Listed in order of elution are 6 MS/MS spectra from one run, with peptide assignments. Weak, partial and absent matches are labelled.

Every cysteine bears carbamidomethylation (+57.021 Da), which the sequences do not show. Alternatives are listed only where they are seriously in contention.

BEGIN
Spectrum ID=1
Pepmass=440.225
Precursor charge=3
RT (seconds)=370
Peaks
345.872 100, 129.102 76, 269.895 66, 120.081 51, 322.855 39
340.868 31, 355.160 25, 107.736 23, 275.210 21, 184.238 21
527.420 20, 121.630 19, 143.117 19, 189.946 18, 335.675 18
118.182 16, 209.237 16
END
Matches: no peptide assigned

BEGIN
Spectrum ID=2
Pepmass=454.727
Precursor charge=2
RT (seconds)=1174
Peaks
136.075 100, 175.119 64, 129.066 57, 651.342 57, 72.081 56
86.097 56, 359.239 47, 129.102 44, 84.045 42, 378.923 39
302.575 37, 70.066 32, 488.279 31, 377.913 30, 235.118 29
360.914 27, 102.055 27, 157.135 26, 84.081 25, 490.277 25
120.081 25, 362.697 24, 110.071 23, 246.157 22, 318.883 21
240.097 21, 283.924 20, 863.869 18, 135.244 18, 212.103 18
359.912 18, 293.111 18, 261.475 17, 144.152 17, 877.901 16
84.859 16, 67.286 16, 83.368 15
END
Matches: {"EQYELAR": 0.90}
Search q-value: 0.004
Fragment assignments: 136.08 immonium Y, 175.12 y1, 651.34 y5, 86.10 immonium L/I, 359.24 y3, 84.05 immonium E-H2O, 488.28 y4, 102.06 a1, 246.16 y2, 240.10 b2-H2O

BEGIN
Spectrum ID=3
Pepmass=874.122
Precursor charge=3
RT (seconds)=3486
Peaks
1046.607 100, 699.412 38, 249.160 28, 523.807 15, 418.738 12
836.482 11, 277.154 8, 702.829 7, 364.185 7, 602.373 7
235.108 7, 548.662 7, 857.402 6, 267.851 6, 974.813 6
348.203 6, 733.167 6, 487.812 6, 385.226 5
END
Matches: unknown

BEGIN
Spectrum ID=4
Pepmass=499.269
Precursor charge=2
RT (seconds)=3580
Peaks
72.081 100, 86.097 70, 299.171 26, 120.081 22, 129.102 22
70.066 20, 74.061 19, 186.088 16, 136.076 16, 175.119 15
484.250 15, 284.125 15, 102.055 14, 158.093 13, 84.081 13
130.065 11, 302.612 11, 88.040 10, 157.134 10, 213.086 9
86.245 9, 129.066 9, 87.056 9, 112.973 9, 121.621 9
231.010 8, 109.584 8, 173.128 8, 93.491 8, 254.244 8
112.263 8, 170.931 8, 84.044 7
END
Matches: unknown

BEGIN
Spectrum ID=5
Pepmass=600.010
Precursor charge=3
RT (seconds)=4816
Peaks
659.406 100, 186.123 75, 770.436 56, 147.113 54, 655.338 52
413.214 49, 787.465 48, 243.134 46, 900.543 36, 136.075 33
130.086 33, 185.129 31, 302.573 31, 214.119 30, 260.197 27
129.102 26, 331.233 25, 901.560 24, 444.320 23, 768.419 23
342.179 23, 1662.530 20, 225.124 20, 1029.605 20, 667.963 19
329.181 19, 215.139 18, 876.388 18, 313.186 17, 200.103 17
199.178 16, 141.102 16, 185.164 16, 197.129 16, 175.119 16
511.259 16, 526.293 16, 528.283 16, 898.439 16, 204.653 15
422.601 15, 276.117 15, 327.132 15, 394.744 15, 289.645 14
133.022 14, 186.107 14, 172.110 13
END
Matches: unidentified
Several fragments fit a peptide of similar m/z: NVQALEIELQSQLALK (3+), giving 147.11 y1, 214.12 b2, 260.20 y2, 331.23 y3, 342.18 b3, 413.21 b4, 444.32 y4, 655.34 b6, 659.41 y6, 787.47 y7

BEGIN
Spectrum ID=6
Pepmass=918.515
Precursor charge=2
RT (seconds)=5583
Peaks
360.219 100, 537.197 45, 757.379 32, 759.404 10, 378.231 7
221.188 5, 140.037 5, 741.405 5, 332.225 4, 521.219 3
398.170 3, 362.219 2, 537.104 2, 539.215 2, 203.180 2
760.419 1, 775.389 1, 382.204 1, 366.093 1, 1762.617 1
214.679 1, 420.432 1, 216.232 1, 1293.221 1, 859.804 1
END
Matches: no confident match

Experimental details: Species: Aspergillus brasiliensis CBS 101740. Sample conditions: strain: CBS 101740; material: conidia; treatment: pulsed light; dose: 1.24 J/cm2. For digestion, trypsin was used. The instrument was Q Exactive HF.